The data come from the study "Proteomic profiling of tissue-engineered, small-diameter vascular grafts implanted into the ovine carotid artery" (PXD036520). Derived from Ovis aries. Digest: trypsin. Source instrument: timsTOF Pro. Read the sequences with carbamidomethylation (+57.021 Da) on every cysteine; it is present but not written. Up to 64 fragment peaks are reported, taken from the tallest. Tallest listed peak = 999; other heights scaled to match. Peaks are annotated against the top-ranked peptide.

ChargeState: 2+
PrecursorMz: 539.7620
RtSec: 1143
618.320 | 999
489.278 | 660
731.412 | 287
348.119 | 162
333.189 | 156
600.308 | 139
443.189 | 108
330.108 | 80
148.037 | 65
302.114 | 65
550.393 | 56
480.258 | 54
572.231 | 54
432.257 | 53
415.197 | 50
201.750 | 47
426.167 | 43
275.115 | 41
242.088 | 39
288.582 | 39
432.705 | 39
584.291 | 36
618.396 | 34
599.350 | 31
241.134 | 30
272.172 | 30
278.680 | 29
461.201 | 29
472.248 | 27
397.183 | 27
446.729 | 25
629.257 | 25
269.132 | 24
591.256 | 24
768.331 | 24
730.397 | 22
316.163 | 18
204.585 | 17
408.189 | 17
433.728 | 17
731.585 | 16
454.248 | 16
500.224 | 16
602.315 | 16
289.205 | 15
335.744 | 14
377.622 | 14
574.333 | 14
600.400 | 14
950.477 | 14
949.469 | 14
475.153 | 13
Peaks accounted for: 432.257 (y3+ +KER), 489.278 (y4+ +G), 618.320 (y5+ +E), 731.412 (y6+ +L), 348.119 (b3+ +M[Oxidation]AE), 461.201 (b4+ +L), 472.248 (y4-NH3+), 600.308 (y5-H2O+), 330.108 (b3-H2O+), 443.189 (b4-H2O+), 572.231 (b5-H2O+), 629.257 (b6-H2O+)
Ranked matches:
1. M[Oxidation]AELEGKER (60%)
2. M[Oxidation]AEELGKER (15%)
Neutral mass: 1077.509 Da